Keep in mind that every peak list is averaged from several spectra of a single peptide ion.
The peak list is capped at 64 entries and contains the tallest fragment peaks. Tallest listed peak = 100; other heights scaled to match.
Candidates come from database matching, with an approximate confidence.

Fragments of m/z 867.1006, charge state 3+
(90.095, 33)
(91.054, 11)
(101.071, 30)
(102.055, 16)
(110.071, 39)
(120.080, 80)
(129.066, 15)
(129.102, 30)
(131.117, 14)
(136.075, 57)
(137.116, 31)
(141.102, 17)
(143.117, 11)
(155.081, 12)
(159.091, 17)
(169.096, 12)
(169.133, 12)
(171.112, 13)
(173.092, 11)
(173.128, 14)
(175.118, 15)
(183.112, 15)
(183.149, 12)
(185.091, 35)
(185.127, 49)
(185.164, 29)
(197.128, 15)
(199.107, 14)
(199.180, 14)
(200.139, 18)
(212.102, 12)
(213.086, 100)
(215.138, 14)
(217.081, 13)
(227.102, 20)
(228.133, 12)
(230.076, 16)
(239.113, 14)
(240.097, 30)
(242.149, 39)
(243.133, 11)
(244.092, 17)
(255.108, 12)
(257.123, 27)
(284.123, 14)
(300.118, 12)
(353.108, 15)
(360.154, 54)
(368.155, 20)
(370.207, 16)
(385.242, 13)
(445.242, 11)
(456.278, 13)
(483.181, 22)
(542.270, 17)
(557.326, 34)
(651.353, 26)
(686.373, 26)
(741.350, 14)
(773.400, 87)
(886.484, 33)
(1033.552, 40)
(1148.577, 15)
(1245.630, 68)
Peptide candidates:
#1 IQQQQDIDNGTLPDFISETASIR[+10.0083] (near certain)
Elemental formula: C104[13C]6H177N27[15N]4O41
Calculated mass: 2598.2801 Da
Share of listed intensity explained: 40%
Cleavages seen: 13 of 22
Protein match: Malate synthase A (aceB, P08997)
Residues: 52-74
Peaks accounted for: y_7 (773.400); immonium F (120.080); y_11 (1245.630); PDF internal (360.154); y_1 (185.127); y_9 (1033.552); b_2 (242.149); y_5 (557.326); y_8 (886.484); immonium Q (101.071); y_6 (686.373); immonium E (102.055); b_3 (370.207); y_10 (1148.577); b_6 (741.350); y_4 (456.278); y_3 (385.242)

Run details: The material is from Escherichia coli. Frag. method: HCD.